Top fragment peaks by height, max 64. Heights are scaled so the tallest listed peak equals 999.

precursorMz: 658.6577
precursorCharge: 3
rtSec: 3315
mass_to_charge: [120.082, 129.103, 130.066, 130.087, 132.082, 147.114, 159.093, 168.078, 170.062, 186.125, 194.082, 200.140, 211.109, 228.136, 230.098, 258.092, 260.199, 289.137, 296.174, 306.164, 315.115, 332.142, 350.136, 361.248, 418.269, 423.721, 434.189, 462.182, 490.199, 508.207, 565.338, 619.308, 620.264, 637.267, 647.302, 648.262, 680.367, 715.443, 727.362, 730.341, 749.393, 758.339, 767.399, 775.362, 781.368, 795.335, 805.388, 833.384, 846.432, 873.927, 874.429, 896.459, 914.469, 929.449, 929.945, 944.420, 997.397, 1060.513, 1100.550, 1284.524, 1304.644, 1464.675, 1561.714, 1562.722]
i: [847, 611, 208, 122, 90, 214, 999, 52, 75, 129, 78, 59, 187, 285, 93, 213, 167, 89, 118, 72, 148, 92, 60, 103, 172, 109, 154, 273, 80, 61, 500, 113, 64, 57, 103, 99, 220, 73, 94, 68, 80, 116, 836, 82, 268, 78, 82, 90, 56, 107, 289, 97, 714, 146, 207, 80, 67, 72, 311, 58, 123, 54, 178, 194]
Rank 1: VQGKPC[Carbamidomethyl]GFWFSDFGTIK (confident, 99%)
Calculated monoisotopic mass: 1972.9506 Da | Explained intensity: 80% | Backbone bonds with an ion: 14 of 16 | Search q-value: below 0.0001 | Order taken from the database: V1-Q2, G3-K4
Fragment ions: 120.082 imm. F | 129.103 y1-H2O | 130.087 y1-NH3 | 147.114 y1 | 159.093 imm. W | 186.125 internal GK | 200.140 a2 | 211.109 b2-NH3 | 228.136 b2 | 230.098 internal PC[Carbamidomethyl]-CO | 258.092 internal PC[Carbamidomethyl] | 260.199 y2 | 315.115 internal PC[Carbamidomethyl]G | 350.136 internal FSD | 361.248 y3 | 418.269 y4 | 462.182 internal PC[Carbamidomethyl]GF | 565.338 y5 | 648.262 internal PC[Carbamidomethyl]GFW | 680.367 y6 | 727.362 b7 | 749.393 y7-H2O | 767.399 y7 | 781.368 y13(2+) | 795.335 internal PC[Carbamidomethyl]GFWF | 846.432 a8 | 873.927 y15(2+) | 874.429 b8 | 896.459 y8-H2O | 914.469 y8 | 929.449 y16-NH3(2+) | 929.945 y16-NH3(2+)+i | 1060.513 b9 | 1100.550 y9 | 1304.644 y11 | 1464.675 y12 | 1561.714 y13 | 1562.722 y13+i

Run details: Proteins were digested with trypsin. Instrument and fragmentation method: Orbitrap Exploris 480, HCD.